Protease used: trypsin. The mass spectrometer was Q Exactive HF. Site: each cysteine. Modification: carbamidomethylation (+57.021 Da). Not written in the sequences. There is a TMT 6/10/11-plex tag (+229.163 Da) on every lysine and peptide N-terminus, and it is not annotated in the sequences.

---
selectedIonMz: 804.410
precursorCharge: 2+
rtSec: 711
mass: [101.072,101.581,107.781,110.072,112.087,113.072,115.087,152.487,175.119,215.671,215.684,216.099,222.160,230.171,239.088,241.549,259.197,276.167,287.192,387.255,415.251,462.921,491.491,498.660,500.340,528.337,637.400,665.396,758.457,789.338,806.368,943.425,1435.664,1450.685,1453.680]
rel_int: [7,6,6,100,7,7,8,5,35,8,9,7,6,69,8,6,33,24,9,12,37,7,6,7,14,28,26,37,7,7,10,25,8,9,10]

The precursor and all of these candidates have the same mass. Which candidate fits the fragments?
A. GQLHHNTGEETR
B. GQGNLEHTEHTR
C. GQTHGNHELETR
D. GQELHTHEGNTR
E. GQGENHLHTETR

Option A: GQLHHNTGEETR. Matching b and y ions: 8 for A, 4 for B, 4 for C, 4 for D and 4 for E.

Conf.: almost certain, 99%
Peak assignments: immonium H 110.072 | intact tag 230.171 | b4 665.396 | b2 415.251 | y1 175.119 | a1 259.197 | b3 528.337 | a4 637.400 | y8 943.425 | y2 276.167 | a3 500.340 | a2 387.255 | y7 806.368 | b1 287.192 | y7-NH3 789.338 | immonium R-NH3 112.087 | int NT 216.099 | immonium Q 101.072